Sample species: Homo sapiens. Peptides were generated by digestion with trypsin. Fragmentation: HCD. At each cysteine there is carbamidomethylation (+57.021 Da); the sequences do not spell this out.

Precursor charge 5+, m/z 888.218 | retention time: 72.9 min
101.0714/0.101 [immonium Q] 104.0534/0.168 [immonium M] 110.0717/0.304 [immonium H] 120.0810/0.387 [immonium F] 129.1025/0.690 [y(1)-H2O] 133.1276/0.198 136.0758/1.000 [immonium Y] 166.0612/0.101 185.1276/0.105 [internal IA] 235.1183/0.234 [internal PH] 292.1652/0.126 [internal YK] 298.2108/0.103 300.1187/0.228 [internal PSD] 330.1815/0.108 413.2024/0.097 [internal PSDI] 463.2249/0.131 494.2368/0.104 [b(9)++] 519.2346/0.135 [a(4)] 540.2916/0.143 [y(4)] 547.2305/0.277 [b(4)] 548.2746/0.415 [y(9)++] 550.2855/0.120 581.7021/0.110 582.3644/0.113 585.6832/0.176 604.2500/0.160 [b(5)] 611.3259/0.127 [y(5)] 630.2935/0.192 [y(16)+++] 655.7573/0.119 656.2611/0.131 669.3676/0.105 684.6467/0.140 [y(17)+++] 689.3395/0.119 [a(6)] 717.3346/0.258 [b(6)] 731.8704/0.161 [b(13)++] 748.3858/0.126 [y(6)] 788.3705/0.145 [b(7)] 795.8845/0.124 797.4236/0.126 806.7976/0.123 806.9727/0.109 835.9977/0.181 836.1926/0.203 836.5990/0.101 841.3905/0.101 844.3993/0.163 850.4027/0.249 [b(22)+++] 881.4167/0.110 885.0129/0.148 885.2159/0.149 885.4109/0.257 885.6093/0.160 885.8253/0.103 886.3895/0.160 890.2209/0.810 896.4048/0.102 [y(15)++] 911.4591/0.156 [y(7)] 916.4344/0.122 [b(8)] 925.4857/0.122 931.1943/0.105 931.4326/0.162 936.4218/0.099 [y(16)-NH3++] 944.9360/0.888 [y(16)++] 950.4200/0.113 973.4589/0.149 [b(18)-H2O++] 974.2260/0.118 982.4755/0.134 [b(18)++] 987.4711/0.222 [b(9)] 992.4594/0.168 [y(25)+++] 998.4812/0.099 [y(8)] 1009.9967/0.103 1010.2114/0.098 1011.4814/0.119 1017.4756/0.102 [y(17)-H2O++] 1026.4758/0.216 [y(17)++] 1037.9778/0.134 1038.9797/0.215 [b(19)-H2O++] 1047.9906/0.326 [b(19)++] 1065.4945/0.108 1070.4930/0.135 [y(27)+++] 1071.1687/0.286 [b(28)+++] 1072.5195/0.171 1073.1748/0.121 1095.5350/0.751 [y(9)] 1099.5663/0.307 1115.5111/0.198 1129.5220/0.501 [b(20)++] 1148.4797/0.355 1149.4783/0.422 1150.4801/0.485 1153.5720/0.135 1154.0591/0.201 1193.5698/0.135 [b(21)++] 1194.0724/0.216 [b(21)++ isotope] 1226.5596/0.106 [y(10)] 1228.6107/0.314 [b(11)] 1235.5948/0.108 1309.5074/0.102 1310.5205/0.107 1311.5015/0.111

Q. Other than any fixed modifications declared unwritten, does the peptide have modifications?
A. Negative.

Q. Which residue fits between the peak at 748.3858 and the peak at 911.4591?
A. The gap equals 163.0733 and corresponds to tyrosine (Y), which has a residue mass of 163.0633.

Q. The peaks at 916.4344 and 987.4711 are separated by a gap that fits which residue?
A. Subtraction gives 71.0367, which matches the residue mass of alanine (A) (71.0371).

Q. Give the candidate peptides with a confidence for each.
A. FDFHGIAQALQPHPTESSMYKYPSDISYMPSYHAHQQK
Probability: 99%
Lower-ranked matches: none found

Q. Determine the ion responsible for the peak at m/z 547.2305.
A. m/z 547.2305 corresponds to b(4), i.e. the first 4 residues (FDFH), charge 1+.

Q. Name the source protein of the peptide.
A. Friend leukemia integration 1 transcription factor (FLI1, Q01543), residues 360 to 397.

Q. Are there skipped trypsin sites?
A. 1, after K21.